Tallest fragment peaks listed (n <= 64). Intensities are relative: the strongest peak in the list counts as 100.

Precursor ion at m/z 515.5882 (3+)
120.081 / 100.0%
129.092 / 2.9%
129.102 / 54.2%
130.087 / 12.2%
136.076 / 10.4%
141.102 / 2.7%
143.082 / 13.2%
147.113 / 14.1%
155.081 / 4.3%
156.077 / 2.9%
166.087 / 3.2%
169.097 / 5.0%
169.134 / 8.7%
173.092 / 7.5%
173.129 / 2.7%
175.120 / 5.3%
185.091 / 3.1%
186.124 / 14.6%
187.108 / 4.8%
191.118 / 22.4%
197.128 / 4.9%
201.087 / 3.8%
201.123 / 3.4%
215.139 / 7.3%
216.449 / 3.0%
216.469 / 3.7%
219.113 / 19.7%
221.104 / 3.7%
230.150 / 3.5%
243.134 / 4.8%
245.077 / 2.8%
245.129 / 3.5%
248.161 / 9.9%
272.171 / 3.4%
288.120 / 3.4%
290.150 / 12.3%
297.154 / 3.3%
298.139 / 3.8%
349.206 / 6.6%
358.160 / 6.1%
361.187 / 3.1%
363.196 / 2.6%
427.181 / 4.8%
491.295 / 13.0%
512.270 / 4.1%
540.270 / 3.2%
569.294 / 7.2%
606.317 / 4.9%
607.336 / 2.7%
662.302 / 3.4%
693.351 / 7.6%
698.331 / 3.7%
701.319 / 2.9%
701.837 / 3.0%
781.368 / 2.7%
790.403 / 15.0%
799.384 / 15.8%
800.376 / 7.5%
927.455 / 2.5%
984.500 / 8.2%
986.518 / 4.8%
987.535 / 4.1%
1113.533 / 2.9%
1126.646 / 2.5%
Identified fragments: 120.08 Imm-F, 129.10 y1-H2O+, 130.09 y1-NH3+, 136.08 Imm-Y, 143.08 b2+, 147.11 y1+, 173.09 int(AE-CO), 186.12 int(GK), 191.12 int(AF-CO), 201.09 int(AE), 219.11 int(AF), 230.15 y2-H2O+, 248.16 y2+, 288.12 int(TEG), 290.15 b3+, 349.21 y3+, 361.19 b4+, 512.27 y4+, 569.29 y5+, 698.33 y6+, 781.37 y7-H2O+, 799.38 y7+, 984.50 y9+, 1113.53 y10+
Proposed sequence: AAFAAEGKTEGYTTK (confidence 90%)
Mods: none | Chemical formula: C68H105N17O24 | Mass error: -5.9 ppm | Intensity explained: 66% | Backbone bonds with an ion: 12 of 14 | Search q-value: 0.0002 | Precursor neutral mass: 1543.743 Da

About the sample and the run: Experimental condition: material: conidial surface peptides (trypsin shaving); medium: potato dextrose agar. The digestion used trypsin. The mass spectrometer was Q Exactive HF.